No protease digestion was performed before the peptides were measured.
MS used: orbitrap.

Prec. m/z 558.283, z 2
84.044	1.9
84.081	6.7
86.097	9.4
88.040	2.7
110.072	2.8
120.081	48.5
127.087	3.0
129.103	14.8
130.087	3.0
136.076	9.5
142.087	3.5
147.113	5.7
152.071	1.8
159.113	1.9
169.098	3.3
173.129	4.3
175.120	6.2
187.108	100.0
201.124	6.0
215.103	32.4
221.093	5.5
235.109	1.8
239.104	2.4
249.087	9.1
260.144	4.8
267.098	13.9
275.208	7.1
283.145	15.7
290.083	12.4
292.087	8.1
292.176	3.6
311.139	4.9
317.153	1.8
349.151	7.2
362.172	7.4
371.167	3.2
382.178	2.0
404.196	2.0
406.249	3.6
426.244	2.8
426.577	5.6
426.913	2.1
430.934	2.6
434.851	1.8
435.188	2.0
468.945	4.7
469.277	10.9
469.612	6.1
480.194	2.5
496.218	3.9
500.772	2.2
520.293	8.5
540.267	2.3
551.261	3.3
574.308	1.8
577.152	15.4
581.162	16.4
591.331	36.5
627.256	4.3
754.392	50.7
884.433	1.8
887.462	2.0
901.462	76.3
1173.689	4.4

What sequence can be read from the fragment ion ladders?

Neutral precursor mass: 1114.551 Da, from m/z 558.283 at charge 2+.

y series, C-terminal residue first, counted from water plus a proton (19.018):
y1 147.113: +128.095 = K
y2 275.208: +128.095 = K
y3 406.249: +131.041 = M
y4 520.293: +114.044 = N
y5 591.331: +71.038 = A
y6 754.392: +163.061 = Y
y7 901.462: +147.070 = F
From the last y ion up to MH+: 214.10 = a gap that fits D + V (order open)

b series | from N-terminus | start H+ (1.007):
b2 215.103: +214.096 = a gap that fits D + V (order open)
b3 362.172: +147.069 = F

Result: [214.096]FYANMKK, incomplete where a mass is shown.

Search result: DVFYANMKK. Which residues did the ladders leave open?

214.096: DV, 214.095 by calculation
Calculated mass 1114.548 Da; observed 1114.551 Da.

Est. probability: 99%
Identified fragments:
187.108 → a2
901.462 → y7
754.392 → y6
120.081 → F immonium
591.331 → y5
215.103 → b2
283.145 → int FY-CO
129.103 → y1-H2O
136.076 → Y immonium
520.293 → y4
362.172 → b3
349.151 → int YAN
275.208 → y2
84.081 → K-NH3 immonium
147.113 → y1
311.139 → int FY
260.144 → int MK
496.218 → int FYAN
406.249 → y3
130.087 → y1-NH3
88.040 → a1
480.194 → int YANM
500.772 → y8^2+
382.178 → int FYA
235.109 → int YA
884.433 → y7-NH3
574.308 → y5-NH3